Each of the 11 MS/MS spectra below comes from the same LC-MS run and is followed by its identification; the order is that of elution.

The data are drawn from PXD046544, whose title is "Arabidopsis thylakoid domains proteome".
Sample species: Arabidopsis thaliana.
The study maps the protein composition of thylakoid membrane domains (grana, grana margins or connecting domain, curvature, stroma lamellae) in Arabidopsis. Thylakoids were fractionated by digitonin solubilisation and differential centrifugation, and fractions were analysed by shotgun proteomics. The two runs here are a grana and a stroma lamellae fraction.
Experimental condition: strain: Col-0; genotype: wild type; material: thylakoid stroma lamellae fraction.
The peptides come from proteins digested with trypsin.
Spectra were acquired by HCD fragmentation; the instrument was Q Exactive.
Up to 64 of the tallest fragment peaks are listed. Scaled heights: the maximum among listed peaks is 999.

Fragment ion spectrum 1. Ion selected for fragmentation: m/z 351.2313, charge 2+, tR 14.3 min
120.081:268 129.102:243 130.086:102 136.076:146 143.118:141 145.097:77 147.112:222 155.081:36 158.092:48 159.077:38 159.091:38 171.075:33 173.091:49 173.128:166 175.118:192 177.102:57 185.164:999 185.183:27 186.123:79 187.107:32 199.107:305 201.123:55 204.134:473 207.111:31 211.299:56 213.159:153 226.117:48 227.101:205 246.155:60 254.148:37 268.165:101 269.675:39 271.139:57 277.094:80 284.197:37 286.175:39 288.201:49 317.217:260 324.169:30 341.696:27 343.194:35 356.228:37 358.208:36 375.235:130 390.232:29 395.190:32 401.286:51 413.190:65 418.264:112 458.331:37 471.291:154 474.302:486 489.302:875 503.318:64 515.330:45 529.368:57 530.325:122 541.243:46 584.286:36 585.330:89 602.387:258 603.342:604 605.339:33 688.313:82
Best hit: VIATIGK
Reliability: 99%
Other contenders: n/a
Modified residues: none | Error: -0.4 ppm | Matched intensity: 50% | Precursor neutral mass: 700.448 Da
Peaks accounted for:
147.11	y1
204.13	y2
317.22	y3
418.26	y4
489.30	y5
602.39	y6
213.16	b2
284.20	b3
129.10	y1-H2O
130.09	y1-NH3
186.12	y2-H2O
187.11	y2-NH3
201.12	y4-NH3++
471.29	y5-H2O
185.16	a2
145.10	int AT-CO
155.08	int AT-H2O
173.09	int AT
268.17	int IAT-H2O
286.18	int IAT

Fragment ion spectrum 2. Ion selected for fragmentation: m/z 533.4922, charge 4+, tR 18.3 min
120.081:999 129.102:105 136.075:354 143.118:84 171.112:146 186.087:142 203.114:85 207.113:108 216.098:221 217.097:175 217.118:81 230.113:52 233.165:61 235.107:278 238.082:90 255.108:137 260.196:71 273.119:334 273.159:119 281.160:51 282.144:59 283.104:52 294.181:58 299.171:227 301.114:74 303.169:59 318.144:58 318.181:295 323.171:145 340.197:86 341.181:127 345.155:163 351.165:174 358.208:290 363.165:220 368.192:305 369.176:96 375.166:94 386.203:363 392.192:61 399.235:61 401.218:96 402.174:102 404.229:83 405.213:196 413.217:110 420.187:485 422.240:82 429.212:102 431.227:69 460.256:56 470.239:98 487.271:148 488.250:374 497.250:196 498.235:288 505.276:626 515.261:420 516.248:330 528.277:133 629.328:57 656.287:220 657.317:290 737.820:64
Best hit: RIEEEYGGDKEEEGSEFK
Reliability: 90%
Other contenders: n/a
Modified residues: none | Error: +0.4 ppm | Matched intensity: 22% | Precursor neutral mass: 2129.940 Da
Peaks accounted for:
294.18	y2
656.29	y12++
737.82	y13++
399.24	b3
528.28	b4
657.32	b5
129.10	y1-H2O
405.21	y3-H2O
629.33	a5
120.08	F immonium
136.08	Y immonium

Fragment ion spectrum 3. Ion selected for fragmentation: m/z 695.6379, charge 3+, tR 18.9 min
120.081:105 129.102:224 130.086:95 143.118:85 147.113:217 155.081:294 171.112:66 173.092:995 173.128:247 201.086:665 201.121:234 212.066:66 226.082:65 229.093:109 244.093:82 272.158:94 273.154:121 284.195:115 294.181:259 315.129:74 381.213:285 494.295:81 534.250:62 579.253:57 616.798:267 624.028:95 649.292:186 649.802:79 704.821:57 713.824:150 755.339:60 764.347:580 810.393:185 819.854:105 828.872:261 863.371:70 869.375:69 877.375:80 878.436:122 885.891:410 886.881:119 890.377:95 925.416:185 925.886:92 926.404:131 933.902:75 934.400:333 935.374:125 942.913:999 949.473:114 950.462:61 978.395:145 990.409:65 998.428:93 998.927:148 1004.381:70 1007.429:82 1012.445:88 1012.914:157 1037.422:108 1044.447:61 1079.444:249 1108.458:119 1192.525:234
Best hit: AENNETERESDDSNLSFK
Reliability: 99%
Other contenders: n/a
Modified residues: none | Error: -0.6 ppm | Matched intensity: 70% | Protein's organism: Arabidopsis thaliana | Precursor neutral mass: 2083.892 Da
Peaks accounted for:
147.11	y1
294.18	y2
381.21	y3
494.30	y4
810.39	y7
925.42	y8
1012.45	y9
649.29	y11++
713.82	y12++
764.35	y13++
828.87	y14++
885.89	y15++
942.91	y16++
1007.43	y17++
201.09	b2
315.13	b3
129.10	y1-H2O
130.09	y1-NH3
704.82	y12-H2O++
755.34	y13-H2O++
819.85	y14-H2O++
877.38	y15-NH3++
933.90	y16-H2O++
934.40	y16-NH3++
998.43	y17-H2O++
998.93	y17-NH3++
926.40	b8-H2O
173.09	a2
173.13	int LS-CO
201.12	int LS
226.08	int EN-H2O
229.09	int NN
244.09	int EN
120.08	F immonium

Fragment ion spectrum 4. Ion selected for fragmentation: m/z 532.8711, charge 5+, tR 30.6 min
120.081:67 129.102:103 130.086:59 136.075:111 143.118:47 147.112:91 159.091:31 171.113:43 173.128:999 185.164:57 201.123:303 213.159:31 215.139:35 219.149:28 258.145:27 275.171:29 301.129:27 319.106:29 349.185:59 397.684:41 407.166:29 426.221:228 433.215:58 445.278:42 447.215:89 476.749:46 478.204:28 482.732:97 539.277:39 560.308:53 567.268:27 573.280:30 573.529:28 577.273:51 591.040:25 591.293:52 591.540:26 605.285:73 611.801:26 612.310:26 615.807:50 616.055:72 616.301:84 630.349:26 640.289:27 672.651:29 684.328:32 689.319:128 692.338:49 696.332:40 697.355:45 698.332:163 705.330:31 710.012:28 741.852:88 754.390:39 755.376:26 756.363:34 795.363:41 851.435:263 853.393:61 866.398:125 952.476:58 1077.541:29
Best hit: SLVAYHEVGHAIC(cam)GTLTPGHDAVQK
Reliability: 90%
Other contenders: n/a
Modified residues: carbamidomethylation on C13 | Error: +0.5 ppm | Matched intensity: 62% | Precursor neutral mass: 2659.319 Da
Peaks accounted for:
147.11	y1
275.17	y2
445.28	y4
560.31	y5
697.36	y6
349.19	y6++
754.39	y7
851.44	y8
426.22	y8++
952.48	y9
476.75	y9++
612.31	y12++
692.34	y13++
201.12	b2
129.10	y1-H2O
130.09	y1-NH3
258.15	y2-NH3
173.13	a2
143.12	int VA-CO
171.11	int VA
185.16	int LV-CO
213.16	int LV
215.14	int TL
301.13	int YH
319.11	int C(cam)GT
407.17	int PGHD
478.20	int PGHDA
577.27	int PGHDAV
136.08	Y immonium

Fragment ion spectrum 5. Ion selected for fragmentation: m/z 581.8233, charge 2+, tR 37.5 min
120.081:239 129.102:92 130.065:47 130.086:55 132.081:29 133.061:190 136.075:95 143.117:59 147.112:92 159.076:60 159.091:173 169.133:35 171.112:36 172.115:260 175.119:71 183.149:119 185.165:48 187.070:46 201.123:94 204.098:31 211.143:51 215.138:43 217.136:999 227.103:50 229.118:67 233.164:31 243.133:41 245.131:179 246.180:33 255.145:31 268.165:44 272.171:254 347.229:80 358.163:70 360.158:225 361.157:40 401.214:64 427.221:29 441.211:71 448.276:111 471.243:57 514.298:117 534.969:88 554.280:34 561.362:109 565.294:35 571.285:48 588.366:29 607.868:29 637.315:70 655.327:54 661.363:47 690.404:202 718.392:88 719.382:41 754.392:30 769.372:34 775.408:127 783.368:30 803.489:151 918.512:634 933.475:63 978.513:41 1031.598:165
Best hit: MLDIELTTVK
Reliability: 99%
Other contenders: n/a
Modified residues: none | Error: +0.5 ppm | Matched intensity: 52% | Precursor neutral mass: 1161.632 Da
Peaks accounted for:
147.11	y1
246.18	y2
347.23	y3
448.28	y4
561.36	y5
690.40	y6
803.49	y7
918.51	y8
1031.60	y9
245.13	b2
360.16	b3
129.10	y1-H2O
130.09	y1-NH3
217.14	a2
201.12	int TV
215.14	int LT
229.12	int LD
243.13	int IE
358.16	int DIE
471.24	int LDIE

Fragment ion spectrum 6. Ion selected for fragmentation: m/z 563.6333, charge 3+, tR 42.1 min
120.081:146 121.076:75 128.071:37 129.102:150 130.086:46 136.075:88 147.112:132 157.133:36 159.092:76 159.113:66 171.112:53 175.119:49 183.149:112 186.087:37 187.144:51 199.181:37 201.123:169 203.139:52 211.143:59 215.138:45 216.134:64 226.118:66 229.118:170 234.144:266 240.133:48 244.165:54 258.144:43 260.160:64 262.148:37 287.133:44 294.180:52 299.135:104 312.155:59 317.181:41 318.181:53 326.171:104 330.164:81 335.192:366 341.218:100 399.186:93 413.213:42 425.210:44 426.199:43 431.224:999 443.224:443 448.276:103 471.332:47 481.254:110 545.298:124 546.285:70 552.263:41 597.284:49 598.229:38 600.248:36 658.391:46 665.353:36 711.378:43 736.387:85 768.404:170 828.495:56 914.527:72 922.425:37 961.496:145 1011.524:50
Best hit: AGTVTANIPQAIEEFK
Reliability: 90%
Other contenders: n/a
Modified residues: none | Error: -0.0 ppm | Matched intensity: 15% | Precursor neutral mass: 1687.878 Da
Peaks accounted for:
147.11	y1
294.18	y2
552.26	y4
665.35	y5
736.39	y6
961.50	y8
481.25	y8++
129.10	y1-H2O
130.09	y1-NH3
120.08	F immonium

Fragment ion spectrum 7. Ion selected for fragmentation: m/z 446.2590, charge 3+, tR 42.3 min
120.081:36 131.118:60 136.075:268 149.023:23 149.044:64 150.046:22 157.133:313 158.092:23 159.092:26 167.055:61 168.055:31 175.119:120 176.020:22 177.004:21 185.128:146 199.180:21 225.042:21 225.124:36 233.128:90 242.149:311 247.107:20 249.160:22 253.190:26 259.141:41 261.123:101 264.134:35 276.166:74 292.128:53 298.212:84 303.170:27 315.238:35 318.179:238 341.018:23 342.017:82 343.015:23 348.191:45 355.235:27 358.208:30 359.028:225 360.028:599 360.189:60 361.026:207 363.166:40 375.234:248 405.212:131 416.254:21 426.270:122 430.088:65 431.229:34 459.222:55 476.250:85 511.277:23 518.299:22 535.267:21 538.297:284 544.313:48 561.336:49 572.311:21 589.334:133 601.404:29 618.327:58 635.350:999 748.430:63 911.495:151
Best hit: AIIQYLPYVTR
Reliability: 99%
Other contenders: n/a
Modified residues: none | Error: +0.1 ppm | Matched intensity: 66% | Protein's organism: Arabidopsis thaliana | Precursor neutral mass: 1335.755 Da
Peaks accounted for:
175.12	y1
276.17	y2
375.23	y3
538.30	y4
635.35	y5
318.18	y5++
748.43	y6
911.50	y7
185.13	b2
298.21	b3
426.27	b4
589.33	b5
158.09	y1-NH3
259.14	y2-NH3
358.21	y3-NH3
618.33	y5-NH3
511.28	y8-H2O++
572.31	b5-NH3
157.13	a2
561.34	a5
233.13	int PY-CO
242.15	int IQ
261.12	int PY
264.13	int QY-CO
292.13	int QY
355.24	int IIQ
360.19	int PYV
405.21	int IQY
518.30	int IIQY
136.08	Y immonium

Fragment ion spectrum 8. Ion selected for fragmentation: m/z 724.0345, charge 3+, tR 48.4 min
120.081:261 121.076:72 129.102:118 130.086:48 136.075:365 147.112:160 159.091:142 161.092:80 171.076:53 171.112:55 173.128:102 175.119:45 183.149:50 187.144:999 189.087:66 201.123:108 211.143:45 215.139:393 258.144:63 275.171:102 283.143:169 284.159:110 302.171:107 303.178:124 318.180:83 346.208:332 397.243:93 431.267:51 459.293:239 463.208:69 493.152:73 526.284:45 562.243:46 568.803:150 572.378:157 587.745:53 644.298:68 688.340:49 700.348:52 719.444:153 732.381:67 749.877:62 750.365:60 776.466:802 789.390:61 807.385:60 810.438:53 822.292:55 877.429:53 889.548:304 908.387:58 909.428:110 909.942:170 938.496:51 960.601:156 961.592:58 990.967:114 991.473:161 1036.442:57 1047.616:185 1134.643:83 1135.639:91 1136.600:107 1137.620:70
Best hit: TISIEC(cam)GM(ox)QSSALGFLLAQK
Reliability: 99%
Other contenders: n/a
Modified residues: carbamidomethylation on C6 and oxidation on M8 | Error: +0.3 ppm | Matched intensity: 63% | Precursor neutral mass: 2169.082 Da
Peaks accounted for:
147.11	y1
275.17	y2
346.21	y3
459.29	y4
572.38	y5
719.44	y6
776.47	y7
889.55	y8
1047.62	y10
1134.64	y11
215.14	b2
302.17	b3
908.39	b8
1036.44	b9
129.10	y1-H2O
130.09	y1-NH3
258.14	y2-NH3
284.16	b3-H2O
397.24	b4-H2O
526.28	b5-H2O
187.14	a2
171.11	int LG
173.13	int IS-CO
201.12	int IS
318.18	int LGF
431.27	int LGFL
493.15	int C(cam)GM(ox)Q
120.08	F immonium
1135.64	y11 isotope

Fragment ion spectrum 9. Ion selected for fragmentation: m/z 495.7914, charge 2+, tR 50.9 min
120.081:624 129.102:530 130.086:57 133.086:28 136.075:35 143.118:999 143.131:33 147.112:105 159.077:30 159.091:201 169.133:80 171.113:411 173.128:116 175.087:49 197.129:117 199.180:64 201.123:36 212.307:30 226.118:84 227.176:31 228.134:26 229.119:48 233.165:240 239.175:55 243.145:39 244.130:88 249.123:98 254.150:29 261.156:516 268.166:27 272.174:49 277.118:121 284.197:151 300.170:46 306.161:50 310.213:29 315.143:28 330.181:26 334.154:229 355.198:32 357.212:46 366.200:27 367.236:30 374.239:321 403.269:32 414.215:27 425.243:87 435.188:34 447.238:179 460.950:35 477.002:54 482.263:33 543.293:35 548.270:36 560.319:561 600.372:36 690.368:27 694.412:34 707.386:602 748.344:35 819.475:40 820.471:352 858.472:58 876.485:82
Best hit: GLLFWLNK
Reliability: 99%
Other contenders: n/a
Modified residues: none | Error: -1.6 ppm | Matched intensity: 76% | Precursor neutral mass: 989.568 Da
Peaks accounted for:
147.11	y1
261.16	y2
374.24	y3
560.32	y4
707.39	y5
820.47	y6
171.11	b2
284.20	b3
129.10	y1-H2O
130.09	y1-NH3
243.15	y2-H2O
244.13	y2-NH3
357.21	y3-NH3
543.29	y4-NH3
143.12	a2
199.18	int LL-CO
227.18	int LL
228.13	int LN
272.17	int WL-CO
300.17	int WL
306.16	int FW-CO
334.15	int FW
414.22	int WLN
447.24	int LFW
120.08	F immonium
159.09	W immonium

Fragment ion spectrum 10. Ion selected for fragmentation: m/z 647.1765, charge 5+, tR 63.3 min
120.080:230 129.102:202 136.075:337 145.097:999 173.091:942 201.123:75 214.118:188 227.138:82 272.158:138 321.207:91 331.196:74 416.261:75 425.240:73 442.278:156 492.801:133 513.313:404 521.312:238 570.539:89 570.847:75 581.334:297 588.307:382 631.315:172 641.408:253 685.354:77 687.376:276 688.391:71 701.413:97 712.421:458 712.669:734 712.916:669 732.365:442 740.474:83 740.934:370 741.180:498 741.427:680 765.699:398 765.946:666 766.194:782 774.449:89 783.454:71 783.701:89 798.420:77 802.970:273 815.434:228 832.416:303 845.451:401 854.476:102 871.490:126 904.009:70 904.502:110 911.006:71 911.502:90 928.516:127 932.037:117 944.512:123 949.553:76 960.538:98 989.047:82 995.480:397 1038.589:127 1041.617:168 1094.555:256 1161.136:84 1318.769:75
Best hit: TAVNPLLRGVEVGLAHGFFLVGPFVKAGPLR
Reliability: 90%
Other contenders: n/a
Modified residues: none | Error: +0.5 ppm | Matched intensity: 35% | Protein's organism: Arabidopsis thaliana | Precursor neutral mass: 3230.846 Da
Peaks accounted for:
442.28	y4
513.31	y5
641.41	y6
321.21	y6++
740.47	y7
492.80	y9++
1041.62	y10
521.31	y10++
570.85	y11++
774.45	y14++
802.97	y15++
871.49	y16++
581.33	y16+++
1318.77	y25++
949.55	y27+++
173.09	b2
272.16	b3
765.95	y14-NH3++
701.41	b14-H2O++
145.10	a2
120.08	F immonium
Likely co-fragmented peptide: KAQVEEFYVITWNSPK/3 at m/z 647.00, with y3 331.20, y5 631.32, y6 732.37, b7 832.42, y7 845.45, y8 944.51, b8 995.48, b9 1094.56

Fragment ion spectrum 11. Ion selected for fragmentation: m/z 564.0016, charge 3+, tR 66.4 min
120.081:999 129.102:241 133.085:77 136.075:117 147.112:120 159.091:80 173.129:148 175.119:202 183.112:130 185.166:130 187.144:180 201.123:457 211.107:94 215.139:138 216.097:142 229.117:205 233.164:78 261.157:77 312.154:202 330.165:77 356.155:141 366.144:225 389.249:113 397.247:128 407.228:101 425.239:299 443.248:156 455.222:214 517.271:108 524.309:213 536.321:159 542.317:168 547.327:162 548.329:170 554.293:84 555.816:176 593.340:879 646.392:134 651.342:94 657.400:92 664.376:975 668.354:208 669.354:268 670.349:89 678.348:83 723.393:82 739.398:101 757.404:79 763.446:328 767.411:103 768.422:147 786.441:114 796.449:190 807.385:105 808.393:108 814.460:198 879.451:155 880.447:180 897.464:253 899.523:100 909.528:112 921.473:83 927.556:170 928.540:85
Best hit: VKTVIDASLVAGFTIR
Reliability: 90%
Other contenders: n/a
Modified residues: none | Error: +0.3 ppm | Matched intensity: 37% | Protein's organism: Arabidopsis thaliana | Precursor neutral mass: 1688.983 Da
Peaks accounted for:
175.12	y1
389.25	y3
536.32	y4
593.34	y5
664.38	y6
763.45	y7
814.46	b8
927.56	b9
723.39	y14-NH3++
796.45	b8-H2O
909.53	b9-H2O
120.08	F immonium